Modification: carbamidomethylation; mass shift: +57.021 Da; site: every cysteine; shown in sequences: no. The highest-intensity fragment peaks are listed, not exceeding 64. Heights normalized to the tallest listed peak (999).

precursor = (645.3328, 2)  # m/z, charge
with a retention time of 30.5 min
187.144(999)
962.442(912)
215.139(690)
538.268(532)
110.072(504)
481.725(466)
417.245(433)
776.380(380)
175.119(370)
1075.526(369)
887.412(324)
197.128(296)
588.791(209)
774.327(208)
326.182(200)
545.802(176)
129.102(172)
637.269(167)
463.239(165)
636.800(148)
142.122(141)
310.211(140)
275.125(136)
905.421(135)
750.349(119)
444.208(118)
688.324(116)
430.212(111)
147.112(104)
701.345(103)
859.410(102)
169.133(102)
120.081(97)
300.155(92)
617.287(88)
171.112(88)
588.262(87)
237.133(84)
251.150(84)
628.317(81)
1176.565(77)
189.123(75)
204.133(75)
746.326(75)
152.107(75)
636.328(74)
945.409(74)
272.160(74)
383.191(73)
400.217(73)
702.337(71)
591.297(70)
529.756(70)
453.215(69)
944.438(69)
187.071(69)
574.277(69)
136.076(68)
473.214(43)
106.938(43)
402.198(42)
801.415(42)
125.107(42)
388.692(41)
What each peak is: H immonium at 110.072; y2-H2O at 171.112; internal GE at 187.071; a2 at 187.144; y2 at 189.123; b2-H2O at 197.128; b2 at 215.139; internal HL at 251.150; internal TIG at 272.160; internal HH at 275.125; internal IGE at 300.155; b3-H2O at 310.211; y3 at 326.182; y7++ at 388.692; y8-H2O++ at 444.208; y8++ at 453.215; y4 at 463.239; y9-NH3++ at 473.214; y9++ at 481.725; y10-NH3++ at 529.756; y10++ at 538.268; y5-NH3 at 574.277; y11++ at 588.791; y5 at 591.297; precursor-H2O++ at 636.328; y6-NH3 at 702.337; y7 at 776.380; y8-H2O at 887.412; y8 at 905.421; y9-H2O at 944.438; y9-NH3 at 945.409; y9 at 962.442; y10 at 1075.526; y11 at 1176.565
Best hit: LTIGEGQQHHLG [0.99]
Calculated monoisotopic mass: 1288.6524 Da
Bond coverage: 9 of 11
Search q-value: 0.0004
Organism: Homo sapiens
Peptide ends: one end was not made by the enzyme

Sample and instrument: Organism of origin: Homo sapiens. Label-free proteomic comparison of the two craniopharyngioma subtypes, adamantinomatous (ACP) and papillary (PCP), using frozen tumor tissue. Six ACP and six PCP tumors were each analysed by single-run LC-MS/MS to find subtype-associated protein changes. Sample conditions: material: tumor tissue; clinical group: adamantinomatous craniopharyngioma. Proteolysis was carried out with trypsin. Tandem mass spectra were obtained on Q Exactive Plus by means of HCD fragmentation.